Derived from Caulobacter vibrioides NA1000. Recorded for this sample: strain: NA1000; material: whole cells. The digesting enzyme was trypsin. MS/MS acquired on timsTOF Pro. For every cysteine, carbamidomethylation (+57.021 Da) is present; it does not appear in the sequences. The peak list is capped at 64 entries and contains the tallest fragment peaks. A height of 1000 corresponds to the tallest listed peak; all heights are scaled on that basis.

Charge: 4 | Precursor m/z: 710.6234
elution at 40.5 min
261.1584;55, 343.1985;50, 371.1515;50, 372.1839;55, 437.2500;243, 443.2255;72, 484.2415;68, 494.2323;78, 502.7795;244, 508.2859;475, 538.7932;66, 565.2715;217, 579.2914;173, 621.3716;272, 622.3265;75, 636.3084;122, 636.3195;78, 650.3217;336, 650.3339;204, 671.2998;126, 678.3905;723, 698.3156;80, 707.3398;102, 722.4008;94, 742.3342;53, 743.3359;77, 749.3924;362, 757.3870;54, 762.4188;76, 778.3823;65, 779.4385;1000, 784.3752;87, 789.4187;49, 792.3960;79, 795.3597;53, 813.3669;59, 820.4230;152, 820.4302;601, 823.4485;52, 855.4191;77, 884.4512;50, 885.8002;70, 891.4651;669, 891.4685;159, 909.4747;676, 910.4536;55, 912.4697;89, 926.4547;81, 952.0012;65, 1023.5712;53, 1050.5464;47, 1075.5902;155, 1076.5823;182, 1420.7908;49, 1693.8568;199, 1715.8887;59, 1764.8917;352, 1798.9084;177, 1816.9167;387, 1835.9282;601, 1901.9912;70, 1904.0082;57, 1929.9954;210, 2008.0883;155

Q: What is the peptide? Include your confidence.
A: AIAAHDAVAAIAAGDKPGDTIMTGLAYVR
Reliability: high, 99%
Close rivals: none close

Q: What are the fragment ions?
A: 437.2500 y3; 508.2859 y4; 621.3716 y5; 678.3905 y6; 779.4385 y7; 1023.5712 y9; 1693.8568 y16; 1764.8917 y17; 1835.9282 y18; 885.8002 y27³⁺; 579.2914 b6; 650.3217 b7; 749.3924 b8; 820.4302 b9; 891.4685 b10; 502.7795 b11²⁺; 1075.5902 b12; 1715.8887 b19; 1816.9167 b20; 1929.9954 b21; 762.4188 y7-NH3; 909.4747 y18-H2O²⁺; 1798.9084 b20-H2O; 622.3265 a7; 343.1985 internal TGLA; 484.2415 internal PGDTI